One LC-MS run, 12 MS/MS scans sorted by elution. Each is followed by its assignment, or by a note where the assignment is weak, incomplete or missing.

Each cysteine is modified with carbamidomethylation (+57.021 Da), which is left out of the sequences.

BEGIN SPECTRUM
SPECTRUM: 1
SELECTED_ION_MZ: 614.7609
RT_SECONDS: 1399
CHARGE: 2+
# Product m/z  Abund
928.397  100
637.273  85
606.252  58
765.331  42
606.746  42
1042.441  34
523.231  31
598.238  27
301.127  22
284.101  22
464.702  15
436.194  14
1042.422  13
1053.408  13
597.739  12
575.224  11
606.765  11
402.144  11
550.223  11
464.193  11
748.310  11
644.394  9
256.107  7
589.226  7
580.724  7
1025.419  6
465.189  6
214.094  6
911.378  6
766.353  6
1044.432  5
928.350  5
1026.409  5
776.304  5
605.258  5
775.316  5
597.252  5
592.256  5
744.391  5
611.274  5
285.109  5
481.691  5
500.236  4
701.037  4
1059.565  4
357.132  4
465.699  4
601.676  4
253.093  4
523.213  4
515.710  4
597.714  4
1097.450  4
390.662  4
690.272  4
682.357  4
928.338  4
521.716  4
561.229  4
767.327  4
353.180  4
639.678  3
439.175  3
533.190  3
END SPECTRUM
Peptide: WNYQNSTCR (prob. 0.99)
Theoretical neutral mass: 1227.5091 Da; Stretches of unproven order: T7-R9
Peak identities: 436.194 = y3 | 523.231 = y4 | 637.273 = y5 | 765.331 = y6 | 928.397 = y7 | 464.702 = y7++ | 1042.441 = y8 | 521.716 = y8++ | 301.127 = b2 | 464.193 = b3 | 592.256 = b4 | 748.310 = y6-NH3 | 911.378 = y7-NH3 | 1025.419 = y8-NH3 | 284.101 = b2-NH3 | 575.224 = b4-NH3 | 775.316 = b6-H2O | 776.304 = b6-NH3 | 606.252 = parent-NH3++

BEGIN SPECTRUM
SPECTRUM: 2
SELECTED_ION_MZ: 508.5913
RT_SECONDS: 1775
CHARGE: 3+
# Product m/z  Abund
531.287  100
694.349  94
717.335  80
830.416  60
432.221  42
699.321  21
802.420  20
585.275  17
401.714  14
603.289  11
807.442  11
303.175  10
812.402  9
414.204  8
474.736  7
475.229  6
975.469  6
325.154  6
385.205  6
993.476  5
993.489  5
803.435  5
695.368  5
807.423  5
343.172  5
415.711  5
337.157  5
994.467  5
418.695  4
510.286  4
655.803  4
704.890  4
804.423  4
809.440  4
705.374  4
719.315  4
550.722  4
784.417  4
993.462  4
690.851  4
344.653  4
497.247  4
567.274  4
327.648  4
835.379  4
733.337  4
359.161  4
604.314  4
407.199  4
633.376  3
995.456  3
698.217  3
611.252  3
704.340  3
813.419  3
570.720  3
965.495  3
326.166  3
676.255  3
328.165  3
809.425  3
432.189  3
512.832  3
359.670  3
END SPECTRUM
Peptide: unidentified

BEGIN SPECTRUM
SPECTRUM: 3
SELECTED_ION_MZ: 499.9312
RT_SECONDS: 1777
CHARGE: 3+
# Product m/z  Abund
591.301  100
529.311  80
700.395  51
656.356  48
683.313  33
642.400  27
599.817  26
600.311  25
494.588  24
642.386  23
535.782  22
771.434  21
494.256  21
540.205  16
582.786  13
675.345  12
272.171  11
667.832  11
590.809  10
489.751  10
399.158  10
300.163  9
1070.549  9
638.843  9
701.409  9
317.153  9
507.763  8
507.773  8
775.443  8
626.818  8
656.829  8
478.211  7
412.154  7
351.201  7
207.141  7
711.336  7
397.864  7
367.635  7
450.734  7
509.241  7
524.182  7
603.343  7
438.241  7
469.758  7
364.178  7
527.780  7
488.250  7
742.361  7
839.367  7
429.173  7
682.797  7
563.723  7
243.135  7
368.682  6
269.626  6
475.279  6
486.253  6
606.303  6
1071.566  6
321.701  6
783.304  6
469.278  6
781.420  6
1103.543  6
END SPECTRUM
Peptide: SSHSLGNLPQNTLK as its M+2 isotope (prob. 0.70); else SSHSLGN(+0.98)LPQNTLK as its M+1 isotope (prob. 0.05)
Peak identities, taking the likeliest candidate: 475.279 = y4 | 603.343 = y5 | 700.395 = y6 | 399.158 = b4 | 683.313 = b7 | 675.345 = b13++

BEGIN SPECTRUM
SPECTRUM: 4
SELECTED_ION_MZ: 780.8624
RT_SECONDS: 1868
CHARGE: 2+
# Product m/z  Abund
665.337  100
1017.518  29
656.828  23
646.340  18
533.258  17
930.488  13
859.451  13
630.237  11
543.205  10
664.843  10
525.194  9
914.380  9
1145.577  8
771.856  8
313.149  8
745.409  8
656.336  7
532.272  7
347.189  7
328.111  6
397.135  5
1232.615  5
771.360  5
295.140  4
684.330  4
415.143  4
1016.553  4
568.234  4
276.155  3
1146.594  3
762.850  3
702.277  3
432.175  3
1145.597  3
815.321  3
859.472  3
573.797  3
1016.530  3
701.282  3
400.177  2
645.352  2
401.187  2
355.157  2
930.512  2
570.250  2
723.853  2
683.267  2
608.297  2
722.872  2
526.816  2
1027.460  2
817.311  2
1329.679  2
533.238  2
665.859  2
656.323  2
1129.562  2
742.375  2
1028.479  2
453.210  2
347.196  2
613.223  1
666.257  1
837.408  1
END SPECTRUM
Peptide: DDPSQSANVLGEAQ(+0.98)K as its M+1 isotope (prob. 0.90)
Theoretical neutral mass: 1558.7111 Da; Species: Staphylococcus aureus; Stretches of unproven order: G11-E12, Q14-K15
Peak identities: 276.155 = y2 | 347.196 = y3 | 533.258 = y5 | 646.340 = y6 | 745.409 = y7 | 859.451 = y8 | 930.488 = y9 | 1017.518 = y10 | 1145.577 = y11 | 1232.615 = y12 | 1329.679 = y13 | 665.337 = y13++ | 328.111 = b3 | 415.143 = b4 | 543.205 = b5 | 630.237 = b6 | 701.282 = b7 | 815.321 = b8 | 914.380 = b9 | 1027.460 = b10 | 608.297 = y12-NH3++ | 656.336 = y13-H2O++ | 656.828 = y13-NH3++ | 397.135 = b4-H2O | 525.194 = b5-H2O | 683.267 = b7-H2O | 771.360 = parent-H2O++ | 771.856 = parent-NH3++ | 295.140 = int PSQ-H2O | 313.149 = int PSQ

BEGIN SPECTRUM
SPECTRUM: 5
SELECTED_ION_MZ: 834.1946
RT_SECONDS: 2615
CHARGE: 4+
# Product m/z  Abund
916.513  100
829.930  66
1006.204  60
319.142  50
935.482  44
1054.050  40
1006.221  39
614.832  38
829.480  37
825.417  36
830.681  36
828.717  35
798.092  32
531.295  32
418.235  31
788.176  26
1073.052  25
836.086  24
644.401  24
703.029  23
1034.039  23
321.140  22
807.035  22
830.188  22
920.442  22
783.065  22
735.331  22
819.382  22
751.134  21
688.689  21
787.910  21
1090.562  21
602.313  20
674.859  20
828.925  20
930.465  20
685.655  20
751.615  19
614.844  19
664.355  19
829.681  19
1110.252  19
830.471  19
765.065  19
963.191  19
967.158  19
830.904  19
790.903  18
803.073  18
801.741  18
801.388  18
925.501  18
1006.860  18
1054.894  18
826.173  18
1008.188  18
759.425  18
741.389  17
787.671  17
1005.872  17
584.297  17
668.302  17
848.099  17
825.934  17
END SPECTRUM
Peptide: NSEKRGRPDILHHFLLDTLGSPANFAGEIK as its M+1 isotope (prob. 0.25); else N(+0.98)SEKRGRPDILHHFLLDTLGSPANFAGEIK (prob. 0.15)
Peak identities, taking the likeliest candidate: 664.355 = y6 | 1090.562 = y11 | 602.313 = y12++ | 1034.039 = y19++ | 925.501 = b8 | 829.681 = parent-NH3++++ | 829.930 = parent-NH3++++ isotope | 830.188 = parent-NH3++++ 2nd isotope

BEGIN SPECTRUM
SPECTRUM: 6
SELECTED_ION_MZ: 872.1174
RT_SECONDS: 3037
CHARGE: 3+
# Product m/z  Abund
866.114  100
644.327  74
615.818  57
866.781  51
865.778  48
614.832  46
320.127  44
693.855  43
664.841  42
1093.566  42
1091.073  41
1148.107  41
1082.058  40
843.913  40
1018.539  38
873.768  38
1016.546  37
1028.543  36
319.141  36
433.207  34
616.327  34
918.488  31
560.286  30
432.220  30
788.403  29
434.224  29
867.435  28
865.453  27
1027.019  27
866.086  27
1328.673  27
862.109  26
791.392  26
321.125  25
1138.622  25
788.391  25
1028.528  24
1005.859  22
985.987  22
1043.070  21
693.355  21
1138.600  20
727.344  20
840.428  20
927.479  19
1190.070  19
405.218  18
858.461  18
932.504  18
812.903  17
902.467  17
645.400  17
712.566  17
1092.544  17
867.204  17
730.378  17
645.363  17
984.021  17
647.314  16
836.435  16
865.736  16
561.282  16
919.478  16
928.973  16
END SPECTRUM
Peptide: IGTYMVAM(+15.99)AAKYHNIPMYVVAPR as its M+2 isotope (prob. 0.25); else IGTYM(+15.99)VAMAAKYHNIPMYVVAPR as its M+2 isotope (prob. 0.15)
Peak identities, taking the likeliest candidate: 932.504 = y8 | 730.378 = y12++ | 865.453 = y15++ | 727.344 = b13++ | 1028.543 = y9-NH3 | 647.314 = b6-H2O | 865.778 = parent-NH3+++ | 866.114 = parent-NH3+++ isotope

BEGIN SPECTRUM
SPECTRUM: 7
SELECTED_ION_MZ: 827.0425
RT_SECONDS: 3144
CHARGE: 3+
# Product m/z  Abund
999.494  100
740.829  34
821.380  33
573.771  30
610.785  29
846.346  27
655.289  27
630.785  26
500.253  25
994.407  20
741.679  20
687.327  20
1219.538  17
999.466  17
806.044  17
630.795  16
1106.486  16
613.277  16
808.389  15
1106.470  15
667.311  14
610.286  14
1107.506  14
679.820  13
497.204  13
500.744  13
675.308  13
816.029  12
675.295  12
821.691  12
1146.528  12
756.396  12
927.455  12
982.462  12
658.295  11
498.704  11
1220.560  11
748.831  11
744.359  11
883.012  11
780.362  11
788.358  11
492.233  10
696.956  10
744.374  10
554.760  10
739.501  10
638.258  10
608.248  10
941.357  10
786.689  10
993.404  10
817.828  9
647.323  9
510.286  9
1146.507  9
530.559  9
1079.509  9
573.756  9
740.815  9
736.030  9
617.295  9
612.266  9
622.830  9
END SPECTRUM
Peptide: EQQN(-17.03)AFYEILNM(+15.99)PNLNEEQR (prob. 0.20); else EQQ(-17.03)NAFYEILNM(+15.99)PNLNEEQR (prob. 0.10); else EQ(-17.03)QNAFYEILNM(+15.99)PNLNEEQR (prob. 0.10)
Peak identities, taking the likeliest candidate: 675.308 = y5 | 999.494 = y8 | 500.253 = y8++ | 1146.528 = y9 | 573.771 = y9++ | 630.785 = y10++ | 687.327 = y11++ | 808.389 = y13++ | 993.404 = b8 | 1106.486 = b9 | 658.295 = y5-NH3 | 982.462 = y8-NH3 | 846.346 = b7-H2O | 821.380 = parent-NH3+++

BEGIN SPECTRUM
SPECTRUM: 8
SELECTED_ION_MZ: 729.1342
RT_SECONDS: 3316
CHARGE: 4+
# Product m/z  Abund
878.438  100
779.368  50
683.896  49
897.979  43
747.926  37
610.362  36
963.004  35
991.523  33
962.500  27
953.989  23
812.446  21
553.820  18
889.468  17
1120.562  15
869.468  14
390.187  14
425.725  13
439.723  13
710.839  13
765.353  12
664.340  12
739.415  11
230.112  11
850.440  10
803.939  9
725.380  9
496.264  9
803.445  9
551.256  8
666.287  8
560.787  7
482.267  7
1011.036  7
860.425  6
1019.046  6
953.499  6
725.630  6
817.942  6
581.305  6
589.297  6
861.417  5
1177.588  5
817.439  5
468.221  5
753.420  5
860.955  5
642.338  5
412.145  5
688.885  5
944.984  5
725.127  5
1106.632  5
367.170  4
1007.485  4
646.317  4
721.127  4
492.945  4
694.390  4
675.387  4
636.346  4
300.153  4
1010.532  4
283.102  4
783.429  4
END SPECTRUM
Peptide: not identified

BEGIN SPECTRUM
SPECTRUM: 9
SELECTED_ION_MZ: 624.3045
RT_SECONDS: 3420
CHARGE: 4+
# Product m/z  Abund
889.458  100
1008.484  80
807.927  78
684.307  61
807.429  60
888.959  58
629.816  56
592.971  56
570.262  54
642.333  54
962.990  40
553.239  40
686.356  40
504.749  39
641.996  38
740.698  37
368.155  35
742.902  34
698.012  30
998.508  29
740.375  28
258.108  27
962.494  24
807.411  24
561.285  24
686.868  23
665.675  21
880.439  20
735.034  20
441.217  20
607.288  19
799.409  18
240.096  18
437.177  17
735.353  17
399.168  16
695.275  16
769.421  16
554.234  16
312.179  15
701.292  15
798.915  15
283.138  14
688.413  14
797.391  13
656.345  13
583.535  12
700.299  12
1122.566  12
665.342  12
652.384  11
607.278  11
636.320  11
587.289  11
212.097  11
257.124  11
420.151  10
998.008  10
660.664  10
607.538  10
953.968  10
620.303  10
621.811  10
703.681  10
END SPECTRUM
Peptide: EQQNAFYEILHLPNLTEEQR + a sodium ion in place of a proton (+21.982 Da) (site open) (prob. 0.90)
Species: Staphylococcus aureus
Peak identities: 684.307 = y5 | 797.391 = y6 | 1008.484 = y8 | 504.749 = y8++ | 561.285 = y9++ | 629.816 = y10++ | 686.356 = y11++ | 742.902 = y12++ | 807.411 = y13++ | 888.959 = y14++ | 592.971 = y14+++ | 962.494 = y15++ | 641.996 = y15+++ | 998.008 = y16++ | 665.675 = y16+++ | 703.681 = y17+++ | 258.108 = b2 | 437.177 = y3-NH3 | 798.915 = y13-NH3++ | 880.439 = y14-NH3++ | 953.968 = y15-NH3++ | 240.096 = b2-H2O | 368.155 = b3-H2O | 553.239 = b5-H2O | 554.234 = b5-NH3 | 700.299 = b6-H2O | 701.292 = b6-NH3 | 735.353 = b12-NH3++ | 642.333 = y15+++ isotope | 889.458 = y14++ isotope | 962.990 = y15++ isotope

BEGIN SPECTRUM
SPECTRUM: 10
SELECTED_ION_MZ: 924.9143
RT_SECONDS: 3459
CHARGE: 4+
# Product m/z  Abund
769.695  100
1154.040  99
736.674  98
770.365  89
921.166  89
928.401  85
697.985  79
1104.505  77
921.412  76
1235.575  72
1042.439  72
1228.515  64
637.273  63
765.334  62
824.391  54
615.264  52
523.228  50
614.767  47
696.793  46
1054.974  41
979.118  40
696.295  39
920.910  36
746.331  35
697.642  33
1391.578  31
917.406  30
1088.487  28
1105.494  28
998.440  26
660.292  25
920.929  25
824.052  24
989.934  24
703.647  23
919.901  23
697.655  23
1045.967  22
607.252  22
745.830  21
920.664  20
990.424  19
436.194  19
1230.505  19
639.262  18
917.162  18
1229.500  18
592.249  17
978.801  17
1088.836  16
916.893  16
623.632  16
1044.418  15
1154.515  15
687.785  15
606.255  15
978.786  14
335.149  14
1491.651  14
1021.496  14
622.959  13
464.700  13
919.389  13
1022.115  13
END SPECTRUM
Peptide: no reliable match

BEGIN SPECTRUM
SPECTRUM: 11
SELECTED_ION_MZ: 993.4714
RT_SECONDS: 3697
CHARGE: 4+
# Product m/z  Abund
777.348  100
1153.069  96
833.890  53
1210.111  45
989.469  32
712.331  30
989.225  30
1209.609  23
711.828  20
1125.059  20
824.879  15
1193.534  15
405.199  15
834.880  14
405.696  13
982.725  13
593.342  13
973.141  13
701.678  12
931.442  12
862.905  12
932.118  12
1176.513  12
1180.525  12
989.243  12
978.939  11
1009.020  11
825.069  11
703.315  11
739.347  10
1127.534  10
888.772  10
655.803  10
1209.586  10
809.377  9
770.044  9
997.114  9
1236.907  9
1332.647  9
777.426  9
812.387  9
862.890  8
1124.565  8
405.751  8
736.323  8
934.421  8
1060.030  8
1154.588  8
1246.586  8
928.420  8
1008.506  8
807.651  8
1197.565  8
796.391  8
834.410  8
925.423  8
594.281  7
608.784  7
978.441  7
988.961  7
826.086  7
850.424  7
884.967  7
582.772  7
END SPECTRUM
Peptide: unidentified

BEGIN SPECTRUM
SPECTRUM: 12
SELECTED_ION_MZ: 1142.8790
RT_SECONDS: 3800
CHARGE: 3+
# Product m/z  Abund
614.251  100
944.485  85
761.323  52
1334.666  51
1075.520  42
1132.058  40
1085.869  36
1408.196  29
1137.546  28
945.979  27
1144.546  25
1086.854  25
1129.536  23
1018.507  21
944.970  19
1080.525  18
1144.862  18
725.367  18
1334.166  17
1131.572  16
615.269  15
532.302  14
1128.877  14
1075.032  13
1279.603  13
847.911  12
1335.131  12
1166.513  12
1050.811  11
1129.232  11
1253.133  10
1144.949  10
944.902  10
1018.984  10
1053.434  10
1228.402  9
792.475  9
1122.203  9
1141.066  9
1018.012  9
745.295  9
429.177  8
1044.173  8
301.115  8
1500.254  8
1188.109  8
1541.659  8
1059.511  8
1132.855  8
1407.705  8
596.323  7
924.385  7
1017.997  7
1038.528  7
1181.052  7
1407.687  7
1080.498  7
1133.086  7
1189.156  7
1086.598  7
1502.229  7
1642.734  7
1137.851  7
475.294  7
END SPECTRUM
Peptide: (+43.01)-EQQNAFYEILNM(+15.99)PNLNEEQRNGFIQSLK (prob. 0.35)
Peak identities: 475.294 = y4 | 792.475 = y7 | 301.115 = b2 | 429.177 = b3 | 614.251 = b5 | 761.323 = b6 | 924.385 = b7 | 1053.434 = b8 | 1166.513 = b9 | 1279.603 = b10

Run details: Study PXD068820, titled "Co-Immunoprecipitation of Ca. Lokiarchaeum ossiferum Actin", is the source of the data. Sample species: Candidatus Lokiarchaeum ossiferum. The sample: material: formaldehyde-crosslinked cell lysate; treatment: IgG beads (control); extract: immunoprecipitation, on-bead digest. Digested with trypsin. The instrument in this experiment was timsTOF HT.